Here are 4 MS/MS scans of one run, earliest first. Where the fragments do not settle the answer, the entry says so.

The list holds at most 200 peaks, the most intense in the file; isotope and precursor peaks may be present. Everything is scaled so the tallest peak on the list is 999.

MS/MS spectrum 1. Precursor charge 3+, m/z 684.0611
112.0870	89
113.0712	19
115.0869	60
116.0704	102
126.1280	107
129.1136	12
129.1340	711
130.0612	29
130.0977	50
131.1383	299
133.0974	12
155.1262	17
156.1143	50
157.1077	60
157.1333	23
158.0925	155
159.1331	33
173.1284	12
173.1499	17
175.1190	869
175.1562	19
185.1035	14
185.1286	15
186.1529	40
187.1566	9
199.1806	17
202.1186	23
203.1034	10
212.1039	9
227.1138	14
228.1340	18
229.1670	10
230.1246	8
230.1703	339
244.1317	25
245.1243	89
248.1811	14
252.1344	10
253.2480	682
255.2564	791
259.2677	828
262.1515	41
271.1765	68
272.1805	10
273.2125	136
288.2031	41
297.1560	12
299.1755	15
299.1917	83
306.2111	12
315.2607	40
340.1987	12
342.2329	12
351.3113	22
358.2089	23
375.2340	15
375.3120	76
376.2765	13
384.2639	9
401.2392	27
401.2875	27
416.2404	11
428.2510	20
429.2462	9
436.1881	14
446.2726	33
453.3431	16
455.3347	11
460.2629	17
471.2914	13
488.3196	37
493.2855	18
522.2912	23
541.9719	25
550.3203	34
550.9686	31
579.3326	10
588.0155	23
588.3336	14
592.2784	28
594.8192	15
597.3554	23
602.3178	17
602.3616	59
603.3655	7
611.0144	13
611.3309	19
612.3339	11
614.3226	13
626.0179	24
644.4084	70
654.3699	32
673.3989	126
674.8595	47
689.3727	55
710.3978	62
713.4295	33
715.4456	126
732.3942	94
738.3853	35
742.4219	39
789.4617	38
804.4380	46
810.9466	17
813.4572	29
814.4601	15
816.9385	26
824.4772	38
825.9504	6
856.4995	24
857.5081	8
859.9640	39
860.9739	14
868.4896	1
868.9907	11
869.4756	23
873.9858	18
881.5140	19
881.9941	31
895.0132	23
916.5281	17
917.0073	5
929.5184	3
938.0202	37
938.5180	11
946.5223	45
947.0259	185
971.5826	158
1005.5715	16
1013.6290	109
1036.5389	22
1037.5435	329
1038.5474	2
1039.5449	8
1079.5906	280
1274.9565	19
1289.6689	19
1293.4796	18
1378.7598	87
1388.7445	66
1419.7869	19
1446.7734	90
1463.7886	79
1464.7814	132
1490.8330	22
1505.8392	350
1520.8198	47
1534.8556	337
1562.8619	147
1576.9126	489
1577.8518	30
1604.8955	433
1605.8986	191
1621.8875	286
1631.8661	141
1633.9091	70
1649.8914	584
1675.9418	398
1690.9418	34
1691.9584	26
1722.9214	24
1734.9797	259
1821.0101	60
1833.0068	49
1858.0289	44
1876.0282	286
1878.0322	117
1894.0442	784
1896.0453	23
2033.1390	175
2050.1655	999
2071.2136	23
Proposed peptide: no reliable match

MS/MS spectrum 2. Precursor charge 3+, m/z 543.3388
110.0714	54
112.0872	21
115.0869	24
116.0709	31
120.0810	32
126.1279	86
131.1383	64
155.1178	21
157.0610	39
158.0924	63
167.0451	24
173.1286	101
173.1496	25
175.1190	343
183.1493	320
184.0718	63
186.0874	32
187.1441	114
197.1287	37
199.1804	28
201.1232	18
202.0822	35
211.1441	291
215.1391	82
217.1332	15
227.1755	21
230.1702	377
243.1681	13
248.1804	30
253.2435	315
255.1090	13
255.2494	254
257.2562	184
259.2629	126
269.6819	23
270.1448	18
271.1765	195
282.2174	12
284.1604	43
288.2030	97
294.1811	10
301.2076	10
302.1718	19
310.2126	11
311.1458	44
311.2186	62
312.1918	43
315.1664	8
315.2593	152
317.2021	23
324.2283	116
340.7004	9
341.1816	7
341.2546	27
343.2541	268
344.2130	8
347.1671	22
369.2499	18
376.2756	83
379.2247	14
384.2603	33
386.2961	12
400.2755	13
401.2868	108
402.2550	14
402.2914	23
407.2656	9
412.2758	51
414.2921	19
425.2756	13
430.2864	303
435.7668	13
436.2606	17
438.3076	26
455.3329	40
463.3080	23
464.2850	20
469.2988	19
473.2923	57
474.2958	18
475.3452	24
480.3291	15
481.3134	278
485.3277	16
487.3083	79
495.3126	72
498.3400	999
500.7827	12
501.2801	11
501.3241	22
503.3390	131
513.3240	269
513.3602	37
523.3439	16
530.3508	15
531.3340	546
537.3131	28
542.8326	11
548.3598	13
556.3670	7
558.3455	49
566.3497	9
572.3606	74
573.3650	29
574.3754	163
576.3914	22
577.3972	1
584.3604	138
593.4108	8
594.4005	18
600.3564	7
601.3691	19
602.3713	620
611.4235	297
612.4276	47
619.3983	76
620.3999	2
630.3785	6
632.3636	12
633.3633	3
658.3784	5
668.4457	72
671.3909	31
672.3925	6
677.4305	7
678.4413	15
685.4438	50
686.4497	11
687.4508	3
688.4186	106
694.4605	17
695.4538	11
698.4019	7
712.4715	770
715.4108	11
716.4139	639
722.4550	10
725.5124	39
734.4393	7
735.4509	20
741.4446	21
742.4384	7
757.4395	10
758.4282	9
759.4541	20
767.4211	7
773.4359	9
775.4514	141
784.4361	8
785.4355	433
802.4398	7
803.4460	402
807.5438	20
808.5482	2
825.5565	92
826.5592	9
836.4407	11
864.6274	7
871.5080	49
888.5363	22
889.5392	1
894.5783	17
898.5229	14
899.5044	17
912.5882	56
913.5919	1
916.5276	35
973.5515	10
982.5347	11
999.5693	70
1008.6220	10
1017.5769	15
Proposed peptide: [+229.1629]-ISTANSLTLPILR (fair, 75%)
Fragment matches: 112.0872 -> Imm-R-NH3, 126.1279 -> reporter, 131.1383 -> reporter, 158.0924 -> y(1)-NH3, 173.1286 -> SL-CO internal, 175.1190 -> y(1), 183.1493 -> LP-CO internal, 184.0718 -> NS-H2O internal, 186.0874 -> AN internal, 187.1441 -> LT-CO internal, 197.1287 -> LT-H2O internal, 199.1804 -> IL-CO internal, 201.1232 -> SL internal, 202.0822 -> NS internal, 211.1441 -> LP internal, 215.1391 -> LT internal, 227.1755 -> IL internal, 230.1702 -> intact tag, 271.1765 -> y(2)-NH3, 284.1604 -> SLT-H2O internal, 288.2030 -> y(2), 294.1811 -> TLP-H2O internal, 302.1718 -> SLT internal, 312.1918 -> TLP internal, 315.1664 -> NSL internal, 315.2593 -> a(1), 324.2283 -> LPI internal, 343.2541 -> b(1), 384.2603 -> y(3)-NH3, 401.2868 -> y(3), 402.2914 -> y(3) isotope, 412.2758 -> b(2)-H2O, 425.2756 -> LTLP internal, 430.2864 -> b(2), 480.3291 -> y(4)-H2O, 481.3134 -> y(4)-NH3, 498.3400 -> y(4), 503.3390 -> a(3), 513.3240 -> b(3)-H2O, 531.3340 -> b(3), 574.3754 -> a(4), 584.3604 -> b(4)-H2O, 594.4005 -> y(5)-NH3, 602.3713 -> b(4), 611.4235 -> y(5), 612.4276 -> y(5) isotope, 688.4186 -> a(5), 694.4605 -> y(6)-H2O, 698.4019 -> b(5)-H2O, 712.4715 -> y(6), 716.4139 -> b(5), 775.4514 -> a(6), 785.4355 -> b(6)-H2O, 803.4460 -> b(6), 807.5438 -> y(7)-H2O, 808.5482 -> y(7)-H2O isotope, 825.5565 -> y(7), 826.5592 -> y(7) isotope, 888.5363 -> a(7), 889.5392 -> a(7) isotope, 894.5783 -> y(8)-H2O, 898.5229 -> b(7)-H2O, 899.5044 -> b(7)-NH3, 912.5882 -> y(8), 913.5919 -> y(8) isotope, 916.5276 -> b(7), 999.5693 -> b(8)-H2O, 1008.6220 -> y(9)-H2O, 1017.5769 -> b(8)

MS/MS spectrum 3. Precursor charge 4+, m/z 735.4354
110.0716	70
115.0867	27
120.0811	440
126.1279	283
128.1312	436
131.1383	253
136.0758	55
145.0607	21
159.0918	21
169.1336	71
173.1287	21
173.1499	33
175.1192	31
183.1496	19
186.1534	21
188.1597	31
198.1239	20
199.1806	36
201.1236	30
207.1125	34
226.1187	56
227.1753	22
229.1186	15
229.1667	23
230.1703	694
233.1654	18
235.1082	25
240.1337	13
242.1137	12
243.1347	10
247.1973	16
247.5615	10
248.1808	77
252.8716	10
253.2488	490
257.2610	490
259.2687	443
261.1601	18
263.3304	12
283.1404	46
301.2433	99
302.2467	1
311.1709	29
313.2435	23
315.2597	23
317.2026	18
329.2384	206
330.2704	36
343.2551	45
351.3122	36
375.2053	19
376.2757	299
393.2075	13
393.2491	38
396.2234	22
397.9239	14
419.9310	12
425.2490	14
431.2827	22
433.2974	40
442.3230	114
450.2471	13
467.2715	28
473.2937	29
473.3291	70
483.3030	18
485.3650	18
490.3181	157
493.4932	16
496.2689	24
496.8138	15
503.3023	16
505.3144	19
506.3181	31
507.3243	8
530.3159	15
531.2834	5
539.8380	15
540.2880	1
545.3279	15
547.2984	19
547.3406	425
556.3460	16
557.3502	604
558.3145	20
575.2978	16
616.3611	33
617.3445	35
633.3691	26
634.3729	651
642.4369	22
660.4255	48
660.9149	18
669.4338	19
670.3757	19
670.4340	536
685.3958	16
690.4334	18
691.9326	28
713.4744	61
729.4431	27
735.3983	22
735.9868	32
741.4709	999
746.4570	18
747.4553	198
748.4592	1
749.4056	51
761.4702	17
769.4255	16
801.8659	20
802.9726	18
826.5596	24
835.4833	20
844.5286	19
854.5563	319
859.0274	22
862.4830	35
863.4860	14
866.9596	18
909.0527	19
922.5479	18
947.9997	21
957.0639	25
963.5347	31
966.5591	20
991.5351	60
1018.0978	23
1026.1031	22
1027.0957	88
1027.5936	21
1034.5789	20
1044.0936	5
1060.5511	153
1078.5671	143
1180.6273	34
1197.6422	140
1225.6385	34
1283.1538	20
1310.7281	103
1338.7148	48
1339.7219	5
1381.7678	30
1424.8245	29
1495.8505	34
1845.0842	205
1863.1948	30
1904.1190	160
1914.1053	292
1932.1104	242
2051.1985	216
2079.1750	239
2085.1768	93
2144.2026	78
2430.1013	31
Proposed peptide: [+229.1629]-VLDLAIPVN[+0.9840]RPGQLQSFLLSGNK[+229.1629] (fair, 65%); alternatively [+229.1629]-VLDLAIPVNRPGQ[+0.9840]LQSFLLSGNK[+229.1629] (speculative, 15%); alternatively [+229.1629]-VLDLAIPVNRPGQLQ[+0.9840]SFLLSGNK[+229.1629] (speculative, 15%)
The fragments leave the site open.
Protein: Cupin type-1 domain-containing protein (KIW84_055579, A0A9D5AFY5)
Fragment matches (first sequence): 120.0811 -> Imm-F, 126.1279 -> reporter, 128.1312 -> reporter, 131.1383 -> reporter, 145.0607 -> SG internal, 173.1287 -> LS-CO internal, 199.1806 -> LL-CO internal, 201.1236 -> LS internal, 207.1125 -> SF-CO internal, 227.1753 -> LL internal, 229.1186 -> LD internal, 230.1703 -> intact tag, 233.1654 -> FL-CO internal, 235.1082 -> SF internal, 261.1601 -> FL internal, 283.1404 -> PGQ internal, 301.2433 -> a(1), 302.2467 -> a(1) isotope, 329.2384 -> b(1), 376.2757 -> y(1), 396.2234 -> PGQL internal, 442.3230 -> b(2), 473.2937 -> y(2)-NH3, 490.3181 -> y(2), 530.3159 -> y(3)-NH3, 547.3406 -> y(3), 557.3502 -> b(3), 616.3611 -> y(4)-H2O, 617.3445 -> y(4)-NH3, 634.3729 -> y(4), 642.4369 -> a(4), 670.4340 -> b(4), 713.4744 -> a(5), 729.4431 -> y(5)-H2O, 741.4709 -> b(5), 747.4553 -> y(5), 748.4592 -> y(5) isotope, 826.5596 -> a(6), 854.5563 -> b(6), 966.5591 -> b(16) 2+, 1034.5789 -> y(17)-NH3 2+, 1845.0842 -> b(15), 1904.1190 -> a(16), 1914.1053 -> b(16)-H2O, 1932.1104 -> b(16), 2051.1985 -> a(17), 2079.1750 -> b(17), 2085.1768 -> y(17)

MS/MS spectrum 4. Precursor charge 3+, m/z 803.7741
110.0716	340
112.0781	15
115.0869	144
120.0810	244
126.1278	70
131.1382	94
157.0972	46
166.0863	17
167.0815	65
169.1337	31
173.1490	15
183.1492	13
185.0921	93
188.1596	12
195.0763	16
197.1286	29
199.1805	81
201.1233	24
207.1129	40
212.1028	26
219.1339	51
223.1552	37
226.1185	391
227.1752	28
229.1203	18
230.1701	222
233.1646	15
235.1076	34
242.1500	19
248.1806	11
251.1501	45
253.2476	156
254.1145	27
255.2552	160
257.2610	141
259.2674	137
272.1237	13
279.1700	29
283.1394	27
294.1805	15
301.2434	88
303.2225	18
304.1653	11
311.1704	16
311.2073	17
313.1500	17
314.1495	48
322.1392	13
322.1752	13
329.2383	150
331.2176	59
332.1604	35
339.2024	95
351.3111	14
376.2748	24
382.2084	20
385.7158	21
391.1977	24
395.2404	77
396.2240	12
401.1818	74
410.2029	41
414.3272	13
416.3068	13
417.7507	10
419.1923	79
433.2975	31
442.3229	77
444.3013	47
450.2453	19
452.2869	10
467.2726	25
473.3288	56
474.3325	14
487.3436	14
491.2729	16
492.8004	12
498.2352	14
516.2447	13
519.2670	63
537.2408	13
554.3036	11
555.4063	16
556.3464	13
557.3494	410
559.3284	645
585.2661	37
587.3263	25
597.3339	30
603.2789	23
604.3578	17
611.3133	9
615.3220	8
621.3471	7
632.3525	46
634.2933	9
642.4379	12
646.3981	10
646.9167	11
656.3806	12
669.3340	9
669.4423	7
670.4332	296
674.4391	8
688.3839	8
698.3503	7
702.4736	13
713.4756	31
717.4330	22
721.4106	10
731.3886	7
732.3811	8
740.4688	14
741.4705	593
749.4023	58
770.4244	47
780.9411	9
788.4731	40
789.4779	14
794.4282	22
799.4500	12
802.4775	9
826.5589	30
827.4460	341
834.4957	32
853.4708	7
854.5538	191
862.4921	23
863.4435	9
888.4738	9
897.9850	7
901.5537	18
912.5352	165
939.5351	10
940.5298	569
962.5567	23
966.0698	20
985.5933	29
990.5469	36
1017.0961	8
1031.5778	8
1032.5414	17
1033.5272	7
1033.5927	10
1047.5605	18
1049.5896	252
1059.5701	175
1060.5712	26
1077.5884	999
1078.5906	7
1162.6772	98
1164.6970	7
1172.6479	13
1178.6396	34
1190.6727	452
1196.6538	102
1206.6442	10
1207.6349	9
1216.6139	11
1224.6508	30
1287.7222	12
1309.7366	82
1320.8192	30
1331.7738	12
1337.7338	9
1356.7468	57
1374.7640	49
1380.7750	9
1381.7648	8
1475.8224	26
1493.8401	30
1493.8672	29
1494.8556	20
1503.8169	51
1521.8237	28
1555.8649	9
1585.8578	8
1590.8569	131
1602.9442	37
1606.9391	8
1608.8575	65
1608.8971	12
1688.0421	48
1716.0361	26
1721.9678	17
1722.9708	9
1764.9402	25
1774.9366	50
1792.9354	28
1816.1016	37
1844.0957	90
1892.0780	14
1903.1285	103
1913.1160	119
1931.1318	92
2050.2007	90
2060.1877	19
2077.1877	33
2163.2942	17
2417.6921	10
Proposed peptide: [+229.1629]-TIDPNGLHLPSFSPSPQLIF (firm, 99%)
PTMs: a TMT 6/10/11-plex tag on the N-terminus
Calculated monoisotopic mass: 2408.2943 Da
Precursor error: +2.6 ppm
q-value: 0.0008
Cleavage: one end was not made by the enzyme
Order not shown by the fragments: P14-S15, P16-L18
Fragment matches: 110.0716 -> Imm-H, 120.0810 -> Imm-F, 126.1278 -> reporter, 131.1382 -> reporter, 157.0972 -> PS-CO internal, 166.0863 -> y(1), 167.0815 -> PS-H2O internal, 185.0921 -> PS internal, 199.1805 -> LI-CO internal, 201.1233 -> ID-CO internal, 207.1129 -> SF-CO internal, 212.1028 -> PN internal, 223.1552 -> LH-CO internal, 226.1185 -> PQ internal, 227.1752 -> LI internal, 229.1203 -> ID internal, 230.1701 -> intact tag, 235.1076 -> SF internal, 242.1500 -> QL internal, 251.1501 -> LH internal, 254.1145 -> SPS-H2O internal, 272.1237 -> SPS internal, 279.1700 -> y(2), 303.2225 -> a(1), 313.1500 -> SPQ internal, 314.1495 -> PSF-H2O internal, 322.1392 -> SFS internal, 331.2176 -> b(1), 332.1604 -> PSF internal, 339.2024 -> PQL internal, 382.2084 -> PNGL internal, 410.2029 -> PSPQ internal, 416.3068 -> a(2), 419.1923 -> PSFS internal, 444.3013 -> b(2), 452.2869 -> PQLI internal, 516.2447 -> PSFSP internal, 519.2670 -> PNGLH internal, 559.3284 -> b(3), 587.3263 -> b(9)-NH3 2+, 603.2789 -> PSFSPS internal, 632.3525 -> PNGLHL internal, 656.3806 -> b(4), 770.4244 -> b(5), 799.4500 -> a(6), 827.4460 -> b(6), 888.4738 -> y(8), 912.5352 -> a(7), 940.5298 -> b(7), 1049.5896 -> a(8), 1059.5701 -> b(8)-H2O, 1060.5712 -> b(8)-H2O isotope, 1077.5884 -> b(8), 1078.5906 -> b(8) isotope, 1162.6772 -> a(9), 1190.6727 -> b(9), 1287.7222 -> b(10), 1356.7468 -> b(11)-H2O, 1374.7640 -> b(11), 1493.8401 -> a(12), 1494.8556 -> a(12) isotope, 1503.8169 -> b(12)-H2O, 1521.8237 -> b(12), 1590.8569 -> b(13)-H2O, 1608.8575 -> b(13), 1764.9402 -> a(15), 1774.9366 -> b(15)-H2O, 1792.9354 -> b(15)

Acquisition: The sample under study is from Lathyrus oleraceus subsp. oleraceus. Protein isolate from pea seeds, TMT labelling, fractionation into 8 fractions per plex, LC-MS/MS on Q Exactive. Conditions of this sample: material: seed protein isolate. The peptides result from digestion with trypsin. The spectra were recorded on Q Exactive.